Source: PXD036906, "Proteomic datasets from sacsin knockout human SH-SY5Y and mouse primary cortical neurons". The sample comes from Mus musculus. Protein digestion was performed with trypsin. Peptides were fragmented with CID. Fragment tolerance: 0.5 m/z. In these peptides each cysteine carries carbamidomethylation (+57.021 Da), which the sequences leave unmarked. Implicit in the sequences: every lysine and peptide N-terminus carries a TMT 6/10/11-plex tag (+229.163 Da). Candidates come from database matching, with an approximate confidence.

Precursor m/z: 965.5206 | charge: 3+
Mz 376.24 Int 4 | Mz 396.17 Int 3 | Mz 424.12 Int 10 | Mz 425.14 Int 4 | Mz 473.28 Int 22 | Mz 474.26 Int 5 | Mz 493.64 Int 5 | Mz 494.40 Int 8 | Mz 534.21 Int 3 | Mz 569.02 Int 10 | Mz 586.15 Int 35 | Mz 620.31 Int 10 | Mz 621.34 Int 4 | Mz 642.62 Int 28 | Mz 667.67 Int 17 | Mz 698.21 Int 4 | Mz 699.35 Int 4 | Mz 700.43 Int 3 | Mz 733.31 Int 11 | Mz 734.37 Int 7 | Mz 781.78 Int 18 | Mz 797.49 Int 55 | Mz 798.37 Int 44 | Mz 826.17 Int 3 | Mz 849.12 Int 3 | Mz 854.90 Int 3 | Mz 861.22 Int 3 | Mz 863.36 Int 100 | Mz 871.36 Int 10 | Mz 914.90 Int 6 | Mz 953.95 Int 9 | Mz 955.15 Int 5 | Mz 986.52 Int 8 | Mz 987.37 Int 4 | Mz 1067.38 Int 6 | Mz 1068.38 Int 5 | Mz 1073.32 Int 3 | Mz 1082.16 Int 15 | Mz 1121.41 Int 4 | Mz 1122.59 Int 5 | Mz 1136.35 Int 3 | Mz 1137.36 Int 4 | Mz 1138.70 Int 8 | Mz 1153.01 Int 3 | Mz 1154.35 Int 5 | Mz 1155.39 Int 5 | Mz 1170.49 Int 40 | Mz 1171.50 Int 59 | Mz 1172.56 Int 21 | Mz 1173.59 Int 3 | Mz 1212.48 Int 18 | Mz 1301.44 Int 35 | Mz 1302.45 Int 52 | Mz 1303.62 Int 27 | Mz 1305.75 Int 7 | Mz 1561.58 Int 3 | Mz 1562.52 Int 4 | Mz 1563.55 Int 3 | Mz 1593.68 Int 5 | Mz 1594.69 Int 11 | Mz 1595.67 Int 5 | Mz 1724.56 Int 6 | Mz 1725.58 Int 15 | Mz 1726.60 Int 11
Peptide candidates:
#1 GFSGTFQLSFPYYPSPGVLFPK 0.99
Modified residues: only the fixed ones
Calculated monoisotopic mass: 2893.5460 Da
Share of listed intensity explained: 48%
Cleavages seen: 11 of 21
Taxon: Mus musculus
Measured neutral mass: 2893.540 Da
Peak annotations: 376.24 y1+, 473.28 y2+, 474.26 y2+ isotope, 493.64 y7++, 586.15 y9++, 620.31 y3+, 621.34 y3+ isotope, 667.67 y10++, 733.31 y4+, 781.78 b12++, 797.49 y12++, 826.17 b6+, 863.36 b13++, 871.36 y6-H2O+ or y13++, 986.52 y7+, 987.37 y7+ isotope, 1067.38 b8+, 1137.36 b9-NH3+, 1154.35 b9+, 1170.49 y9+, 1301.44 b10+, 1561.58 b12+, 1593.68 y12+, 1724.56 b13+